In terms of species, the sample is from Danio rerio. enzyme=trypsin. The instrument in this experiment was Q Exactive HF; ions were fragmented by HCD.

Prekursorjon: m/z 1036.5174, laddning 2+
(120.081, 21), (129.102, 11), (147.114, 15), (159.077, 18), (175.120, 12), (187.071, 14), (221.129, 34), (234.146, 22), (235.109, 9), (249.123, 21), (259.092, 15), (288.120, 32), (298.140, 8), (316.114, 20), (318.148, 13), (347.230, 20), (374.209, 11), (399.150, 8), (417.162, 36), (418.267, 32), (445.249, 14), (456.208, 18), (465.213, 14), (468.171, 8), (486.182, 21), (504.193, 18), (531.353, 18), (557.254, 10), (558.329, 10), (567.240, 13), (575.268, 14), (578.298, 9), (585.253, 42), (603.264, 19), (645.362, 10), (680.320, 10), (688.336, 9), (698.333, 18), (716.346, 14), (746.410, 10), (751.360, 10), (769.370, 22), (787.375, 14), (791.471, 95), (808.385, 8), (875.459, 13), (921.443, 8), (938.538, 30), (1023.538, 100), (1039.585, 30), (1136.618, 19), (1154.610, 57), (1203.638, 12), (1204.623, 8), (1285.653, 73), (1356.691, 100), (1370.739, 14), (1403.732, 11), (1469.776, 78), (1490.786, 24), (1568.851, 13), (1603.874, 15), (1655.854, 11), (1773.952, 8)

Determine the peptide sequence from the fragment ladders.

Precursor at m/z 1036.5174 and 2+, hence neutral mass 2071.020 Da.

Stepping through the y ions from the C-terminus, beginning from water plus a proton (19.018):
y1 147.114: +128.096 = K
y2 234.146: +87.032 = S
y3 347.230: +113.084 = L/I
y4 418.267: +71.037 = A
y5 531.353: +113.086 = L/I
y7 791.471: +260.118 = a gap consistent with L/I + M(+15.99), or P + Y
y8 938.538: +147.067 = F
y9 1039.585: +101.047 = T
y10 1154.610: +115.025 = D
y11 1285.653: +131.043 = M
y12 1356.691: +71.038 = A
y13 1469.776: +113.085 = L/I
y14 1568.851: +99.075 = V
Step from the last y ion to MH+: 503.18 = an unread stretch

Stepping through the b ions from the N-terminus, beginning from a proton (1.007):
b2 159.077: +158.070 = a gap consistent with A + S, or G + T
b3 288.120: +129.043 = E
b4 417.162: +129.042 = E
b5 504.193: +87.031 = S
b6 603.264: +99.071 = V
b7 716.346: +113.082 = L/I

These steps get as far as <158.070>EESVLAMDTF<260.118>LALSK, leaving the gaps open. L stands for leucine or isoleucine, which have the same mass.

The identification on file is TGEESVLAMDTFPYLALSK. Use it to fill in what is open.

158.070 = TG (calculated 158.069)
260.118 = PY (calculated 260.116)
The whole peptide comes to 2071.018 Da, against 2071.020 measured.

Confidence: 99%
Annotation: 120.081 [imm(F)], 129.102 [y1-18], 147.114 [y1], 159.077 [b2], 187.071 [int(GE)], 221.129 [int(TF-28)], 234.146 [y2], 249.123 [int(TF)], 259.092 [int(EE)], 288.120 [b3], 316.114 [int(GEE)], 347.230 [y3], 374.209 [int(PYL)], 399.150 [b4-18], 417.162 [b4], 418.267 [y4], 445.249 [int(PYLA)], 486.182 [b5-18], 504.193 [b5], 531.353 [y5], 558.329 [int(PYLAL)], 575.268 [a6], 585.253 [b6-18], 603.264 [b6], 645.362 [int(PYLALS)], 698.333 [b7-18], 716.346 [b7], 769.370 [b8-18], 791.471 [y7], 938.538 [y8], 1039.585 [y9], 1154.610 [y10], 1285.653 [y11], 1356.691 [y12], 1469.776 [y13], 1568.851 [y14]